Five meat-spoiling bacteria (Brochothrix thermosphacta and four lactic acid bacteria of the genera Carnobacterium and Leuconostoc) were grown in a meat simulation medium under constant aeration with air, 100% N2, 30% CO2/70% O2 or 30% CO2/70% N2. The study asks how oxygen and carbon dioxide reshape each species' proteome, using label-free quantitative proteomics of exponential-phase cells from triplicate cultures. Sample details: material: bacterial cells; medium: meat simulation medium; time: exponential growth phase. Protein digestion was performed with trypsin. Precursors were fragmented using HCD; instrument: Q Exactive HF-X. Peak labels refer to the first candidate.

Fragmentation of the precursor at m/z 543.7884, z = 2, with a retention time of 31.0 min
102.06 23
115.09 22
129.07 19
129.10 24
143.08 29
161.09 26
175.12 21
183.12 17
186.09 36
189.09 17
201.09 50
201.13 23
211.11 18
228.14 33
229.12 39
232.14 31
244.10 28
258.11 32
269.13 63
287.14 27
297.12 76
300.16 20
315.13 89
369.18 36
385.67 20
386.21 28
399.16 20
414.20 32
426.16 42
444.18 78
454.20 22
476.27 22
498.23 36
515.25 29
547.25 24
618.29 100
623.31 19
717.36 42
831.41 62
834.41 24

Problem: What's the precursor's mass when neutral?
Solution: First m/z − 1.00728, then × 2: 1085.562 Da.

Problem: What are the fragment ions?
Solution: 618.29 [y5]; 315.13 [int AEN]; 444.18 [int AENE]; 297.12 [int AEN-H2O]; 831.41 [y7]; 717.36 [y6]; 414.20 [int NVAE]; 143.08 [b2]; 287.14 [y2-NH3]; 547.25 [y4]; 102.06 [immonium E]; 115.09 [a2]; 175.12 [y1]; 300.16 [int VAE]

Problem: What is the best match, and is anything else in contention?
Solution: AALNVAENER [99%]

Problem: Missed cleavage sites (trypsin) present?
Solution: Missed sites: 0.

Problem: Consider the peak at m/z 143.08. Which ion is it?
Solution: The ion at m/z 143.08 is b2, corresponding to the first 2 residues (AA), charge 1+.